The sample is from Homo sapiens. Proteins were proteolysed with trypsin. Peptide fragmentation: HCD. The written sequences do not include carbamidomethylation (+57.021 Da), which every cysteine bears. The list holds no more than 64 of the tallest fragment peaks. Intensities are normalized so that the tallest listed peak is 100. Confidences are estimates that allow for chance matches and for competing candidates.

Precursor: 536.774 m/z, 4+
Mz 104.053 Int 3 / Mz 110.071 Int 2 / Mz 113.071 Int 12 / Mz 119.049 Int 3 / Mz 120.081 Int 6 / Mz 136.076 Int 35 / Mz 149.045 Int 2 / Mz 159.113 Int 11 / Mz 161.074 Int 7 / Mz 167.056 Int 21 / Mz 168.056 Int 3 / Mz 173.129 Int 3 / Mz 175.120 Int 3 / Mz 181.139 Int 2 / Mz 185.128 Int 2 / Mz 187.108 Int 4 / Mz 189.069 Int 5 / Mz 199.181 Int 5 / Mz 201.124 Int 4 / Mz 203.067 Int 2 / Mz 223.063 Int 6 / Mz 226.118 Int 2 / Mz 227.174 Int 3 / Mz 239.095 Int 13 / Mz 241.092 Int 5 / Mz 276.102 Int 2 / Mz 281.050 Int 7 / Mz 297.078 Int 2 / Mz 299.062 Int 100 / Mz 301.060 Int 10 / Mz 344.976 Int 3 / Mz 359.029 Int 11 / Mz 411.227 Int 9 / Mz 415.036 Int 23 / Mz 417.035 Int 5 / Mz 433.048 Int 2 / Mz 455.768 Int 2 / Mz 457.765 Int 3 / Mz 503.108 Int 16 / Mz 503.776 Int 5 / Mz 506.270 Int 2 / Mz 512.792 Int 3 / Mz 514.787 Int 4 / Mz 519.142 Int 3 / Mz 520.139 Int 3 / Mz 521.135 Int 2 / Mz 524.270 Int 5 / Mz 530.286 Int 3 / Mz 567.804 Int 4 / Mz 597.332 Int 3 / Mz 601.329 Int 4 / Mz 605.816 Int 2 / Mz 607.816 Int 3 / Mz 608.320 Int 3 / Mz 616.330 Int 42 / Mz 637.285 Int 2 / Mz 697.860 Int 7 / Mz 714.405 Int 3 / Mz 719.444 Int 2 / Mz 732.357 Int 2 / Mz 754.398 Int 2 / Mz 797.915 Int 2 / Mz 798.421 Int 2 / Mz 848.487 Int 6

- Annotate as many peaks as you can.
  y1 (175.120), y7++ (503.776), y8++ (567.804), y9++ (616.330), y9+++ (411.227), y10++ (697.860), y11++ (754.398), y12++ (797.915), b2 (201.124), b6 (637.285), y9-NH3++ (607.816), b7-H2O (732.357), a2 (173.129), imm M (104.053), imm H (110.071), imm F (120.081), imm Y (136.076), y9-NH3++ 13C (608.320), y12++ 13C (798.421)

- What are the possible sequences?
  LSDSFSLYPQFMFHLRR
Conf.: 0.99
Alternative assignments: none close